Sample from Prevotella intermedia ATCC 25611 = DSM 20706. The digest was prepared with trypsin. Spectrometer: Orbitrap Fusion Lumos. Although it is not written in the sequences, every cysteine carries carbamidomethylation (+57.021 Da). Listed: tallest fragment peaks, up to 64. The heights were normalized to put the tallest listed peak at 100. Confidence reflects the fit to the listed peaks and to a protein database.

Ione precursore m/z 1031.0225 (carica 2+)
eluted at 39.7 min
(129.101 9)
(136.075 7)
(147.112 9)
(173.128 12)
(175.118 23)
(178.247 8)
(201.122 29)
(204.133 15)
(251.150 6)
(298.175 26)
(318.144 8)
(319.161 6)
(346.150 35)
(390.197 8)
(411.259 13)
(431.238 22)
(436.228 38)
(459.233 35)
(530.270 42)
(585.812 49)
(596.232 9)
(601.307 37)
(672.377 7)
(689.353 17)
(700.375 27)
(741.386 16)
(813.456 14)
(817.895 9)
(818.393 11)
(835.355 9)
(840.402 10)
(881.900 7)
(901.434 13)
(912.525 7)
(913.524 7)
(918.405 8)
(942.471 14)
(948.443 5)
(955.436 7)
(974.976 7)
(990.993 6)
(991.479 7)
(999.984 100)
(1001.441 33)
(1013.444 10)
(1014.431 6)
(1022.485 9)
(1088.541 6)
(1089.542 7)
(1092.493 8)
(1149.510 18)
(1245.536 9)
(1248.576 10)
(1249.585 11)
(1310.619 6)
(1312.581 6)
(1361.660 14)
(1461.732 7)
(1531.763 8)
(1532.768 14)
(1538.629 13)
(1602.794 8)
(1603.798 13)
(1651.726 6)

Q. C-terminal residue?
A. Lysine, K.

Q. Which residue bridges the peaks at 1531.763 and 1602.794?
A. gap=71.031; residue=alanine (A); residue mass=71.037

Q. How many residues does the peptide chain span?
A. Length: 20 residues.

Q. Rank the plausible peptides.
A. (pyro)-QPHLAAVLVGHDGGSETYVK
Match probability: 0.99
Other possibilities: none in contention

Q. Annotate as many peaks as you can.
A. 147.112 [y1], 840.402 [y8], 955.436 [y9], 1092.493 [y10], 1149.510 [y11], 1248.576 [y12], 1361.660 [y13], 1531.763 [y15], 1602.794 [y16], 346.150 [b3], 459.233 [b4], 530.270 [b5], 601.307 [b6], 700.375 [b7], 813.456 [b8], 912.525 [b9], 129.101 [y1-H2O], 817.895 [b17-H2O 2+], 818.393 [b17-NH3 2+], 431.238 [a4], 672.377 [a7], 136.075 [immonium Y], 913.524 [b9 isotope], 1249.585 [y12 isotope], 1532.768 [y15 isotope], 1603.798 [y16 isotope]

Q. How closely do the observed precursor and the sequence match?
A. Since the calculated m/z is 1031.0236, the error works out to -1.1 ppm.

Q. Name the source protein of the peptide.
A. Bifunctional protein FolD (folD, A0A0S3UI34), residues 33 to 52.

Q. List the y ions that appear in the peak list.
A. y1, y8, y9, y10, y11, y12, y13, y15 and y16.